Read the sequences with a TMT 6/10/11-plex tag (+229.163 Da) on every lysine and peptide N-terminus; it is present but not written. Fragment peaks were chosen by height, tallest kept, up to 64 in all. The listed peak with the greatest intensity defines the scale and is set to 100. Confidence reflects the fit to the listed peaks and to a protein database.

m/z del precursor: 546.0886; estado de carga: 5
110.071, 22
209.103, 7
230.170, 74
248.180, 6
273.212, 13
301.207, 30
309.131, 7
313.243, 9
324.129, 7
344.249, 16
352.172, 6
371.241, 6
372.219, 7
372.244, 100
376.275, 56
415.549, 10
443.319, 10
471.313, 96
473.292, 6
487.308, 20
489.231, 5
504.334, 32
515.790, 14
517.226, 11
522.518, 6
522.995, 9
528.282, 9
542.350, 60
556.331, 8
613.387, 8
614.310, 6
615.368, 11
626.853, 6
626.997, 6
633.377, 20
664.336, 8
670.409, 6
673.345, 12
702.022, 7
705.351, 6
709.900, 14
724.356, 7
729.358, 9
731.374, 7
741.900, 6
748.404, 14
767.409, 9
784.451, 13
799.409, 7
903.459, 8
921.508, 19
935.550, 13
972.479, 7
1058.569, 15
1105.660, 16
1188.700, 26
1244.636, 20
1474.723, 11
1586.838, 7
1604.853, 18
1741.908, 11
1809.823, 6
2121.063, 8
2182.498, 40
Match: AAVAAGNHHADTEM[+15.9949]KDEQK
Chance of being right: 99%
Calculated monoisotopic mass: 2725.4062 Da; Error: +0.1 ppm; Share of listed intensity explained: 82%; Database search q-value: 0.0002; From protein: peptidylprolyl isomerase (FKBP4, E2QWF5); Position in protein: 427-445; Taxon: Canis lupus; Neutral mass: 2725.407 Da; Residues the ladder does not order: none
Marked peaks:
110.071, 22 = immonium H
209.103, 7 = int(HA)
230.170, 74 = intact tag
248.180, 6 = ?
273.212, 13 = a1
301.207, 30 = b1
309.131, 7 = int(GNH)
313.243, 9 = ?
324.129, 7 = int(HAD)
344.249, 16 = a2
352.172, 6 = ?
371.241, 6 = ?
372.219, 7 = ?
372.244, 100 = b2
376.275, 56 = y1
415.549, 10 = b11^3+
443.319, 10 = a3
471.313, 96 = b3
473.292, 6 = int(KD)
487.308, 20 = y2-17
489.231, 5 = ?
504.334, 32 = y2
515.790, 14 = ?
517.226, 11 = ?
522.518, 6 = ?
522.995, 9 = ?
528.282, 9 = ?
542.350, 60 = b4
556.331, 8 = ?
613.387, 8 = b5
614.310, 6 = b11-17^2+
615.368, 11 = y3-18
626.853, 6 = y6^2+
626.997, 6 = ?
633.377, 20 = y3
664.336, 8 = b12-18^2+
670.409, 6 = b6
673.345, 12 = b12^2+
702.022, 7 = ?
705.351, 6 = y14^3+
709.900, 14 = y8-64^2+
724.356, 7 = ?
729.358, 9 = b13-17^2+
731.374, 7 = y4-17
741.900, 6 = y8^2+
748.404, 14 = y4
767.409, 9 = y9-64^2+
784.451, 13 = b7
799.409, 7 = y9^2+
903.459, 8 = y11^2+
921.508, 19 = b8
935.550, 13 = ?
972.479, 7 = ?
1058.569, 15 = b9
1105.660, 16 = y5
1188.700, 26 = y6-64
1244.636, 20 = b11
1474.723, 11 = b13
1586.838, 7 = ?
1604.853, 18 = y10-64
1741.908, 11 = y11-64
1809.823, 6 = ?
2121.063, 8 = y15-64
2182.498, 40 = ?

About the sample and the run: Taxon: Canis lupus familiaris. Recorded for this sample: strain: MDCK-II. Digestion: trypsin. Instrument | Orbitrap Fusion Lumos.